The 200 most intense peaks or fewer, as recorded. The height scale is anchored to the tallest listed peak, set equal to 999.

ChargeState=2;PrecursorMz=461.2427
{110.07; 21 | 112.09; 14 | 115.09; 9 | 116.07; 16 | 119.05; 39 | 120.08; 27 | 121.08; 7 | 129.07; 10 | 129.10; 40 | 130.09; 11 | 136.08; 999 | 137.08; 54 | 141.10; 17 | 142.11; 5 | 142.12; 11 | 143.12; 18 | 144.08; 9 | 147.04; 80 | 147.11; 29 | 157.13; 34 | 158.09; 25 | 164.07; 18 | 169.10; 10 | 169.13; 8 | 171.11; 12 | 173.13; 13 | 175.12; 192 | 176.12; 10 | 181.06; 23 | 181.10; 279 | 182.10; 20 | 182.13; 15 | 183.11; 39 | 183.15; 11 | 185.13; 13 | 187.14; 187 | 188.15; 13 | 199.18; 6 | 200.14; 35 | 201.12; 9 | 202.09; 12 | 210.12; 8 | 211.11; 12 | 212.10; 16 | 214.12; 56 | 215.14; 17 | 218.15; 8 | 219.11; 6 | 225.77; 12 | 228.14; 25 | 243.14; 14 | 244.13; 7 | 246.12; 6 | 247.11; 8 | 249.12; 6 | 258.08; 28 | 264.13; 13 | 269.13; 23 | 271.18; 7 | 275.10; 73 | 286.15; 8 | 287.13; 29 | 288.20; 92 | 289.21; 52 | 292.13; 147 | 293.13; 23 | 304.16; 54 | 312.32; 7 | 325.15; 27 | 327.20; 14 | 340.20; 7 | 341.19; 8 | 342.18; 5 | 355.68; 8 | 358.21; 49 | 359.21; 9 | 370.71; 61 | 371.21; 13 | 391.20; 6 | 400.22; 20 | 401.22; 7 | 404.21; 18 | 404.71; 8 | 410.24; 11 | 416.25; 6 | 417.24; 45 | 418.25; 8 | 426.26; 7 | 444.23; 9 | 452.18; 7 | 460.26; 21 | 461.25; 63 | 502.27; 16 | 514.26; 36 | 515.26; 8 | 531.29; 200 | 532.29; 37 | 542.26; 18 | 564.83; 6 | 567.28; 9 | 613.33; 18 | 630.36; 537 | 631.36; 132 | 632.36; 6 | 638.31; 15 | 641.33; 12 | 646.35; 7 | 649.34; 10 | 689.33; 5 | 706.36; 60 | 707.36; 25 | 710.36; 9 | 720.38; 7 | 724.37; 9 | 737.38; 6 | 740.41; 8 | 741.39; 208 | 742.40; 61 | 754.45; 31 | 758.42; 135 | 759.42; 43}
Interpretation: YQVNIER [0.99]
Modified residues: none; Share of listed intensity explained: 64%; Bond coverage: 6 of 6; Order not shown by the fragments: none
Fragment assignments: 112.09 is Imm-R-NH3, 136.08 is Imm-Y, 137.08 is Imm-Y isotope, 158.09 is y1-NH3, 175.12 is y1, 176.12 is y1 isotope, 200.14 is int. QV-CO, 214.12 is int. VN, 215.14 is int. IE-CO, 228.14 is int. QV, 243.14 is int. IE, 264.13 is a2, 275.10 is b2-NH3, 286.15 is y2-H2O, 287.13 is y2-NH3, 292.13 is b2, 293.13 is b2 isotope, 304.16 is y2, 327.20 is int. VNI, 342.18 is int. QVN, 370.71 is y6-H2O++, 371.21 is y6-H2O++ isotope, 391.20 is b3, 400.22 is y3-NH3, 401.22 is y3-NH3 isotope, 417.24 is y3, 418.25 is y3 isotope, 514.26 is y4-NH3, 515.26 is y4-NH3 isotope, 531.29 is y4, 532.29 is y4 isotope, 613.33 is y5-NH3, 630.36 is y5, 631.36 is y5 isotope, 740.41 is y6-H2O, 741.39 is y6-NH3, 742.40 is y6-NH3 isotope, 758.42 is y6, 759.42 is y6 isotope

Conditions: For digestion, trypsin was used. The fragments were produced by HCD.